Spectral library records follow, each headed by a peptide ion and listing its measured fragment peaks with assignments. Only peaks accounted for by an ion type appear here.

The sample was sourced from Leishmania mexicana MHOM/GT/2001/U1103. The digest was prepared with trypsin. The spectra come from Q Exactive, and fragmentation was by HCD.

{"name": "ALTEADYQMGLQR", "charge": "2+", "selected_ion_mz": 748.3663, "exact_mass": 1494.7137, "mz": [185.129, 268.166, 284.124, 286.150, 286.177, 302.132, 303.178, 417.162, 473.283, 604.323, 715.362, 732.381, 895.444, 993.450, 1010.471, 1081.508, 1210.557, 1311.603], "intensity": [34, 24, 12, 14, 9, 14, 15, 9, 37, 49, 18, 44, 100, 9, 70, 85, 35, 43], "label": ["b2", "b3-18", "internal TEA-18", "y2-17", "b3", "internal TEA", "y2", "internal TEAD", "y4", "y5", "y6-17", "y6", "y7", "y8-17", "y8", "y9", "y10", "y11"]}
Conf.: 0.99

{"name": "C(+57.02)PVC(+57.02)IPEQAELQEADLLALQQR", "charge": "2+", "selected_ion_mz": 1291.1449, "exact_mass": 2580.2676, "mz": [197.129, 227.103, 230.096, 246.127, 258.089, 260.106, 274.122, 303.178, 339.148, 355.161, 357.159, 431.236, 470.244, 489.194, 499.176, 517.190, 544.320, 555.238, 602.278, 615.358, 630.274, 728.442, 841.525, 956.558, 1027.595, 1156.634, 1284.694, 1397.774, 1597.851, 1708.902, 1725.911, 1854.952, 1952.024, 2065.108, 2225.145], "intensity": [6, 7, 9, 7, 13, 5, 4, 5, 10, 15, 96, 9, 7, 12, 4, 60, 10, 8, 17, 18, 17, 10, 52, 7, 16, 10, 14, 16, 13, 4, 5, 4, 100, 6, 5], "label": ["internal PV", "internal PE", "a2", "internal C(+57.02)I-28", "b2", "internal VC(+57.02)", "internal C(+57.02)I", "y2", "b3-18", "internal PEQ", "b3", "y3", "internal PVC(+57.02)I", "a4", "b4-18", "b4", "y4", "internal PEQAE", "a5", "y5", "b5", "y6", "y7", "y8", "y9", "y10", "y11", "y12", "y14", "y15-17", "y15", "y16", "y17", "y18", "y19"]}
Conf.: 0.99

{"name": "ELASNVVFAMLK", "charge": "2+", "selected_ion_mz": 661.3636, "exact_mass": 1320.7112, "mz": [186.124, 202.082, 214.119, 215.139, 219.112, 225.123, 243.134, 247.144, 255.108, 260.197, 273.120, 296.160, 301.150, 313.187, 318.182, 346.214, 350.151, 372.188, 383.193, 391.237, 417.249, 449.220, 462.276, 531.293, 596.304, 609.343, 708.408, 807.479, 1008.547, 1079.589], "intensity": [4, 14, 3, 100, 11, 10, 21, 5, 4, 23, 9, 13, 15, 4, 18, 3, 12, 15, 3, 12, 3, 2, 20, 3, 8, 27, 26, 8, 13, 10], "label": ["internal NV-28", "internal SN", "internal NV", "a2", "internal FA", "b2-18", "b2", "internal VF", "internal ASN-18", "y2", "internal ASN", "b3-18", "internal SNV", "internal NVV", "internal VFA", "internal VVF", "internal FAM", "internal ASNV", "b4-18", "y3", "internal VVFA", "internal VFAM", "y4", "y10-18^2", "b6-18", "y5", "y6", "y7", "y9", "y10"]}
Conf.: 0.99

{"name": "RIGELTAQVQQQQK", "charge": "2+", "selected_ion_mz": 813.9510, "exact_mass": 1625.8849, "mz": [228.134, 257.123, 257.161, 258.145, 275.172, 385.219, 386.203, 403.235, 439.234, 456.258, 513.281, 514.263, 531.290, 541.348, 569.338, 642.312, 670.386, 713.432, 724.398, 741.429, 758.428, 841.489, 852.457, 869.482, 940.558, 968.551, 1068.622, 1096.605, 1196.676, 1224.673, 1352.733, 1452.808], "intensity": [6, 27, 35, 39, 17, 21, 40, 5, 5, 24, 8, 20, 9, 6, 16, 6, 25, 19, 5, 31, 7, 24, 17, 100, 70, 49, 35, 68, 35, 23, 20, 7], "label": ["internal QV", "internal QQ", "y2-18", "y2-17", "y2", "y3-18", "y3-17", "y3", "b4-17", "b4", "y4-18", "y4-17", "y4", "a5", "b5", "y5-17", "b6", "a7", "b7-17", "b7", "y6", "a8", "b8-17", "b8", "a9", "b9", "a10", "b10", "a11", "b11", "b12", "y13-18"]}
Conf.: 0.99